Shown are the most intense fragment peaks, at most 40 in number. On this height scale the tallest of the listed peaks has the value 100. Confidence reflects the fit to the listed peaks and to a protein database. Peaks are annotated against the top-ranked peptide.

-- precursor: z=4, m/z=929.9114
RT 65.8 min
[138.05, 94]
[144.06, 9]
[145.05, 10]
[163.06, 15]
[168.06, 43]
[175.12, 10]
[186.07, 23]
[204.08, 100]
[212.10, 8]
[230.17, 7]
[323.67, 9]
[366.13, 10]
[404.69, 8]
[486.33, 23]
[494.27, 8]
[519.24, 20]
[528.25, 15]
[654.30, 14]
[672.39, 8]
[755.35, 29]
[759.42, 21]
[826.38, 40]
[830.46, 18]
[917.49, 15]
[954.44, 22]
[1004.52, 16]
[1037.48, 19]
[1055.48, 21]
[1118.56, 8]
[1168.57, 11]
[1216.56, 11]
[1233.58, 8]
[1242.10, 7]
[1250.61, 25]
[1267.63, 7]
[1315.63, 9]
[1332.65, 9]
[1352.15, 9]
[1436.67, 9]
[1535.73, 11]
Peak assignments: none made
Peptide: unassigned
Measured neutral mass: 3715.616 Da

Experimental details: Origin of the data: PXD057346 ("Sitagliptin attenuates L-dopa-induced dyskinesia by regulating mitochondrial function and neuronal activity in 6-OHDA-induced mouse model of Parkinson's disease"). organism=Mus musculus. Sample conditions: run type: fraction series; material: striatum; mixed conditions: vehicle + L-dopa and sitagliptin + L-dopa; fraction: fraction 11. For digestion, trypsin was used. Fragmentation was carried out by HCD, with Orbitrap Exploris 240 as the instrument.